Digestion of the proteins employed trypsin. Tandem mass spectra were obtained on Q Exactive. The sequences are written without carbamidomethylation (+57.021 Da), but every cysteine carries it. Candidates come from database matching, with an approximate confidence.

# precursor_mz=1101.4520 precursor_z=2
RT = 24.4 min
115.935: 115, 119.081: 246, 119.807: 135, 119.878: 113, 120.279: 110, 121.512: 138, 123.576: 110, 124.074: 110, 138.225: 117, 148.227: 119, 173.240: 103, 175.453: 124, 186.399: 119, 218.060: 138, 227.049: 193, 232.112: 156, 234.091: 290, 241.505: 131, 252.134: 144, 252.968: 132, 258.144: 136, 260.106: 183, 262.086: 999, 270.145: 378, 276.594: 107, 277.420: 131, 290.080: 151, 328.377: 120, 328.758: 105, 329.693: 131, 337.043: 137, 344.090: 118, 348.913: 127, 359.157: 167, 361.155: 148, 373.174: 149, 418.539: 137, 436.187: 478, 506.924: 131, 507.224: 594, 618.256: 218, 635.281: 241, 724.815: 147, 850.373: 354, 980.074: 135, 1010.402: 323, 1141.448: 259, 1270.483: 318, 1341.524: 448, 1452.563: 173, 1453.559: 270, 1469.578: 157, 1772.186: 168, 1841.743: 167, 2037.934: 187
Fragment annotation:
* 436.187 = y3 +CEK
* 507.224 = y4 +A
* 635.281 = y5 +Q
* 850.373 = y7 +NT
* 1010.402 = y8 +C
* 1141.448 = y9 +M
* 1270.483 = y10 +E
* 1341.524 = y11 +A
* 1469.578 = y12 +Q
* 1841.743 = y16
* 262.086 = b2 +TC
* 361.155 = b3 +V
* 258.144 = y2-H2O
* 618.256 = y5-NH3
* 1452.563 = y12-NH3
* 234.091 = a2
* 232.112 = int CV-CO
* 260.106 = int CV
* 290.080 = int CE
* 359.157 = int VGSD
* 373.174 = int GSDL
* 1453.559 = y12-NH3 M+1
Match: TCVGSDLQAEMCNTQACEK (confidence 99%)
Elemental formula: C84H140N26O35S4 | Explained intensity: 58% | Backbone bonds with an ion: 11 of 18 | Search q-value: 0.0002 | Neutral mass: 2200.889 Da